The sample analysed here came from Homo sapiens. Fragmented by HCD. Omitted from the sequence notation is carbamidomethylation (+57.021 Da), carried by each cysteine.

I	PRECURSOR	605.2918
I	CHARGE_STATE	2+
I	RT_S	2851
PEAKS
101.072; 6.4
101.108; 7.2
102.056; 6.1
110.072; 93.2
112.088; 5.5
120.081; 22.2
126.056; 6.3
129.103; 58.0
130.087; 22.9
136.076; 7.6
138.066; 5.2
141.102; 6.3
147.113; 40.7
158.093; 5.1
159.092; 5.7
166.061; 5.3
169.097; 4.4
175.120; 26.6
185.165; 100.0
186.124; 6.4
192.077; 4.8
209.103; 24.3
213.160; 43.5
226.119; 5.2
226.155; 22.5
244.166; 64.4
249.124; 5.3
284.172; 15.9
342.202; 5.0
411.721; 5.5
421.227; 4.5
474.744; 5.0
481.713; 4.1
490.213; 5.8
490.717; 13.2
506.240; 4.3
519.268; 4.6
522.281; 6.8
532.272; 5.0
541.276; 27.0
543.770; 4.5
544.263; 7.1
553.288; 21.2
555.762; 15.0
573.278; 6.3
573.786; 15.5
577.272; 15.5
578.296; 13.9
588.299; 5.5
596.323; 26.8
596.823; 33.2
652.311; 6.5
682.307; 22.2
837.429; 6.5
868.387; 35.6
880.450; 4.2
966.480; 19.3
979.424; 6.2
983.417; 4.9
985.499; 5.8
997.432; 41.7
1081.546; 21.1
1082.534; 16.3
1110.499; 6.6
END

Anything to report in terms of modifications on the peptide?
Yes. On the peptide: deamidation on Q3.

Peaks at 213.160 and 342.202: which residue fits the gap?
The gap is 129.042, which matches glutamine (Q) with deamidation, residue mass 129.043.

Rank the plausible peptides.
VIQ(deam)WCTHHK
Estimated confidence: probable, 90%

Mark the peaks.
  185.165 a2
  110.072 imm(H)
  129.103 y1-18
  213.160 b2
  997.432 y7
  147.113 y1
  868.387 y6
  130.087 y1-17
  682.307 y5
  284.172 y2
  555.762 y8(2+)
  101.108 imm(K)
  522.281 y4
  979.424 y7-18
  490.213 y7-18(2+)
  159.092 imm(W)
  342.202 b3
  421.227 y3

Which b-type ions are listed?
b2 and b3.